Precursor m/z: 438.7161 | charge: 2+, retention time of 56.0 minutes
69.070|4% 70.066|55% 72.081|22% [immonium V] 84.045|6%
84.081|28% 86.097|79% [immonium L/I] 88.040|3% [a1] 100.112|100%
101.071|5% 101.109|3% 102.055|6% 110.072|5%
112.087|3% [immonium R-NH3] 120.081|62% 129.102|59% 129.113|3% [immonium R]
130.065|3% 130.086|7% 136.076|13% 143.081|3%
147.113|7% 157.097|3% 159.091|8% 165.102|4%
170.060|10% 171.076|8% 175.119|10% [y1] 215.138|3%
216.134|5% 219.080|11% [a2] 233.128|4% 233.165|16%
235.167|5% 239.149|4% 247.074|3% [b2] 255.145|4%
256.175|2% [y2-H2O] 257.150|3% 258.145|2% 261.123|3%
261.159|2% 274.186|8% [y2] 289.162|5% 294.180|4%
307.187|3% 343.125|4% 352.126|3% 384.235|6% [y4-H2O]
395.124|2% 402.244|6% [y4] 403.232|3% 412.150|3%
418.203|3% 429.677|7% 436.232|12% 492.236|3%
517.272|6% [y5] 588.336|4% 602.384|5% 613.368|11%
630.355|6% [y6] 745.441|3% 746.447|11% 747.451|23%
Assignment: DMIDAGVR
Chance of being right: 98%
Mods: none
Elemental formula: C35H61N11O13S
Calculated monoisotopic mass: 875.4171 Da
Precursor error: +0.6 ppm
Share of listed intensity explained: 23%
Protein: Imidazolonepropionase (hutI, A0ABN3ZFY3)
Protein positions: 311-318

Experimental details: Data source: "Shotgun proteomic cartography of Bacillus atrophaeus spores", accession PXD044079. Sample from Bacillus atrophaeus ATCC 9372. Proteins were digested with trypsin. Tandem mass spectra were obtained on Q Exactive HF.